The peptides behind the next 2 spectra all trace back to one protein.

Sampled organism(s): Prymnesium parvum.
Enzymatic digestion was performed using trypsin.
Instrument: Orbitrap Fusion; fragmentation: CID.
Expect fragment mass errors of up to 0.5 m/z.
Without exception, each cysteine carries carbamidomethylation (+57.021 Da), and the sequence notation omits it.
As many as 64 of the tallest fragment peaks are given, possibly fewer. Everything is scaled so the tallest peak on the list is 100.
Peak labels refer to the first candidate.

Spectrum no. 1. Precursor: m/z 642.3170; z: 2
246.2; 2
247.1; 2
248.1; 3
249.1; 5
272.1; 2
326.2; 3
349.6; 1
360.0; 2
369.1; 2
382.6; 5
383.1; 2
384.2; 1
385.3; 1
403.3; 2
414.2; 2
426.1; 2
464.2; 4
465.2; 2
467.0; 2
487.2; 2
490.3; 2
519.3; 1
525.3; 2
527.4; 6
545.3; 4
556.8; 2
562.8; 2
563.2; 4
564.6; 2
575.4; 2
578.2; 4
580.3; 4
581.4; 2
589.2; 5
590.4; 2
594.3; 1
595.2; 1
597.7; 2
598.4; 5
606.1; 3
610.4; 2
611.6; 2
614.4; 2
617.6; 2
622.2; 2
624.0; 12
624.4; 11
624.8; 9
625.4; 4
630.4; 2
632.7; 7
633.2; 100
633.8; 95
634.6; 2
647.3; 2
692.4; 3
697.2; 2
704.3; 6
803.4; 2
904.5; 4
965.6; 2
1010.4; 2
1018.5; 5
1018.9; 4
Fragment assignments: b2-H2O at 248.1, b2-NH3 at 249.1, y3 at 403.3, b4-NH3 at 464.2, b4-NH3 isotope at 465.2, y5 at 575.4, y10 2+ at 578.2, b5 at 580.3, b5 isotope at 581.4, prec-H2O 2+ at 633.2, b6-NH3 at 692.4, y6 at 704.3, y8 at 904.5, y9 at 1018.5
What it could be:
1. QHNTVETAEVR, 0.99

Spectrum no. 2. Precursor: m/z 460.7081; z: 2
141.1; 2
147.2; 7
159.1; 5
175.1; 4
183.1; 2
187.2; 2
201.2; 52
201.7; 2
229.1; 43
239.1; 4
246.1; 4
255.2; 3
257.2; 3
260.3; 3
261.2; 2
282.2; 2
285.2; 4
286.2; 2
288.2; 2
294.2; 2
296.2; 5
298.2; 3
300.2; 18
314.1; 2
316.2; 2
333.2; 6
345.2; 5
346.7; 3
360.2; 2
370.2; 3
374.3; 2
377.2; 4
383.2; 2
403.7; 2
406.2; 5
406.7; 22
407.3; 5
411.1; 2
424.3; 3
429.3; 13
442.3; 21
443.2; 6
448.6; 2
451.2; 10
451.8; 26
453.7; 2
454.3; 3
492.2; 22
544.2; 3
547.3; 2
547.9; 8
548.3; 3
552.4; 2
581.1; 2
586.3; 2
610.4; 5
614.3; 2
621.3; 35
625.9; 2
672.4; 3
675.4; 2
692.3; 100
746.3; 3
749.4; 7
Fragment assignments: y1 at 175.1, a2 at 201.2, b2 at 229.1, y2 at 246.1, b3-H2O at 282.2, b3 at 300.2, y3 at 377.2, b4 at 429.3, prec-H2O 2+ at 451.8, y4 at 492.2, b5 at 544.2, y5 at 621.3, y6 at 692.3, b7 at 746.3
What it could be:
1. DLAEDMAR, 0.99

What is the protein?
Coatomer subunit delta (AB1Y20_012025, A0AB34IPR6).

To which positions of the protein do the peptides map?
QHNTVETAEVR (45-55), DLAEDMAR (186-193).

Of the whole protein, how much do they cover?
covered=19; length=524 residues; coverage=4%